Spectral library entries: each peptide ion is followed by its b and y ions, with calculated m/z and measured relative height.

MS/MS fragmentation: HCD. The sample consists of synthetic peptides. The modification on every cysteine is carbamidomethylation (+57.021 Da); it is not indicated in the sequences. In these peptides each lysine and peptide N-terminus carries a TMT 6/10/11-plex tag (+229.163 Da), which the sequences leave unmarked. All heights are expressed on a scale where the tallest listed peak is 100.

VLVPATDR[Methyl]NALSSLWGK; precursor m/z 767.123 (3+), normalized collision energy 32
329.239	56 = b1
376.276	13 = y1
433.297	36 = y2
442.323	47 = b2
541.391	87 = b3
548.340	13 = b8^2
605.361	7 = b9^2
619.377	35 = y3
640.880	5 = b10^2
687.906	90 = y10^2
697.422	5 = b11^2
709.481	4 = b5
732.461	11 = y4
740.938	5 = b12^2
745.420	9 = y11^2
784.454	8 = b13^2
795.944	2 = y12^2
810.529	3 = b6
819.493	13 = y5
840.996	13 = b14^2
879.989	100 = y14^2
906.525	14 = y6
925.556	22 = b7
929.523	21 = y15^2
934.036	8 = b15^2
962.546	3 = b16^2
986.065	53 = y16^2
1019.609	6 = y7
1090.646	5 = y8
1204.689	5 = y9

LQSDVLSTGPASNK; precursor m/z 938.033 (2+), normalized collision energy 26
343.254	50 = b1
376.276	30 = y1
471.313	40 = b2
490.319	30 = y2
558.345	10 = b3
577.351	30 = y3
673.372	100 = b4
745.441	40 = y5
772.440	60 = b5
802.462	70 = y6
885.524	80 = b6
903.510	50 = y7
972.556	40 = b7
990.542	80 = y8
1073.604	30 = b8
1103.626	50 = y9
1130.625	20 = b9
1202.694	60 = y10
1317.721	10 = y11
1404.753	30 = y12
1499.790	10 = b13
1532.812	30 = y13

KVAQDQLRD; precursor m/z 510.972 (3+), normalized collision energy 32
134.045	7 = y1
290.146	3 = y2
294.218	16 = b1^2
343.752	18 = b2^2
379.270	18 = b3^2
403.230	4 = y3
443.300	15 = b4^2
500.813	100 = b5^2
531.289	46 = y4
564.843	33 = b6^2
621.385	15 = b7^2
646.315	5 = y5
774.374	6 = y6
845.411	5 = y7
944.480	4 = y8

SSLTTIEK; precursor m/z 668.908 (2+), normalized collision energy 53
317.202	86 = b1
376.276	18 = y1
404.234	100 = b2
505.318	14 = y2
517.318	39 = b3
618.366	25 = b4
719.414	9 = b5

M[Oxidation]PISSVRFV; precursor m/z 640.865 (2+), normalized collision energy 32
118.086	2 = y1
265.155	26 = y2
377.206	100 = b1
421.256	4 = y3
452.766	4 = y8^2
474.258	1 = b2
508.792	45 = b7^2
520.324	6 = y4
582.326	9 = b8^2
587.342	13 = b3
607.356	8 = y5
674.374	6 = b4
694.388	12 = y6
761.406	8 = b5
807.472	4 = y7
860.475	5 = b6
904.525	89 = y8

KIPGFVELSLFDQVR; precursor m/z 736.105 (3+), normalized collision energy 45
175.119	66 = y1
274.187	10 = y2
294.218	80 = b1^2
350.760	45 = b2^2
399.286	5 = b3^2
402.246	100 = y3
427.797	75 = b4^2
501.331	78 = b5^2
517.273	14 = y4
550.865	38 = b6^2
587.428	76 = b1
615.387	75 = b7^2
664.341	19 = y5
671.929	18 = b8^2
700.512	31 = b2
715.445	11 = b9^2
777.425	13 = y6
845.521	3 = b11^2
854.586	11 = b4
864.457	35 = y7
977.541	26 = y8
1001.655	13 = b5
1100.723	4 = b6
1106.584	24 = y9
1205.652	11 = y10
1229.766	6 = b7
1352.721	3 = y11
1409.742	7 = y12
1506.795	23 = y13
1619.879	3 = y14

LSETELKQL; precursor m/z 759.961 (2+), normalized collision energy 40
132.102	3 = y1
260.160	2 = y2
343.254	100 = b1
430.286	19 = b2
559.329	38 = b3
617.418	38 = y3
630.384	28 = b7^2
660.377	28 = b4
694.414	14 = b8^2
730.502	24 = y4
789.419	66 = b5
859.545	9 = y5
902.503	25 = b6
960.593	10 = y6
1089.635	6 = y7
1176.667	20 = y8

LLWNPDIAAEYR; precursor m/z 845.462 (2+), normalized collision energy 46
175.119	43 = y1
338.182	54 = y2
343.254	100 = b1
456.338	57 = b2
467.225	3 = y3
538.262	5 = y4
609.299	7 = y5
642.418	15 = b3
722.383	35 = y6
756.461	25 = b4
837.410	2 = y7
853.513	1 = b5
934.463	7 = y8
968.540	12 = b6
1048.506	2 = y9
1234.585	2 = y10
1347.669	1 = y11

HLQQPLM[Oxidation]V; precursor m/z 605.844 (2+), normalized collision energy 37
118.086	5 = y1
265.122	37 = y2
367.229	32 = b1
368.719	100 = b4^2
378.206	4 = y3
417.245	21 = b5^2
473.787	6 = b6^2
475.258	11 = y4
480.313	27 = b2
608.372	49 = b3
736.430	75 = b4
833.483	3 = b5
946.567	9 = b6

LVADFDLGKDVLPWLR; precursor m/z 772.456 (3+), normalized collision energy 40
175.119	75 = y1
288.203	9 = y2
343.254	80 = b1
442.323	49 = b2
474.282	4 = y3
513.360	20 = b3
571.335	54 = y4
628.387	76 = b4
656.901	11 = y9^2
684.419	18 = y5
709.426	6 = b9^2
713.443	59 = y10^2
766.940	100 = b10^2
770.956	5 = y11^2
775.455	8 = b5
783.488	77 = y6
816.474	35 = b11^2
844.490	28 = y12^2
873.016	29 = b12^2
890.482	66 = b6
898.515	15 = y7
902.004	5 = y13^2
921.542	3 = b13^2
937.522	13 = y14^2
987.057	14 = y15^2
1003.566	9 = b7
1014.582	3 = b14^2
1060.588	5 = b8
1071.124	7 = b15^2
1255.772	3 = y8
1312.794	10 = y9
1425.878	6 = y10
1532.872	8 = b10
1540.905	3 = y11

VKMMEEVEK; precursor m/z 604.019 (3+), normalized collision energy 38
329.239	29 = b1
343.752	29 = b2^2
376.276	77 = y1
409.272	42 = b3^2
474.792	29 = b4^2
505.318	55 = y2
539.314	52 = b5^2
603.835	100 = b6^2
653.369	23 = b7^2
686.497	6 = b2
717.891	23 = b8^2
733.429	26 = y4
741.409	29 = y8^2
862.472	23 = y5
993.512	29 = y6
1077.620	6 = b5
1124.553	10 = y7
1206.663	10 = b6

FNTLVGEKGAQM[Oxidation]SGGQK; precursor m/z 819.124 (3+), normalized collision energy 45
376.276	53 = y1
377.239	43 = b1
491.282	52 = b2
504.334	14 = y2
561.356	19 = y3
592.329	79 = b3
618.377	51 = y4
674.405	8 = b8^2
702.916	12 = b9^2
705.413	100 = b4
738.435	12 = b10^2
802.464	7 = b11^2
804.482	40 = b5
861.503	19 = b6
990.546	23 = b7

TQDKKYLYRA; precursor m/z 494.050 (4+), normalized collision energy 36
246.156	2 = y2
331.218	7 = b1
409.219	5 = y3
430.278	47 = b5^3
459.276	7 = b2
466.284	7 = b4^2
467.299	100 = y7^3
484.632	73 = b6^3
505.641	7 = y8^3
521.816	8 = y6^2
522.327	88 = b7^3
548.328	17 = y9^3
574.303	50 = b3
576.682	59 = b8^3
685.367	5 = y5
821.988	5 = y9^2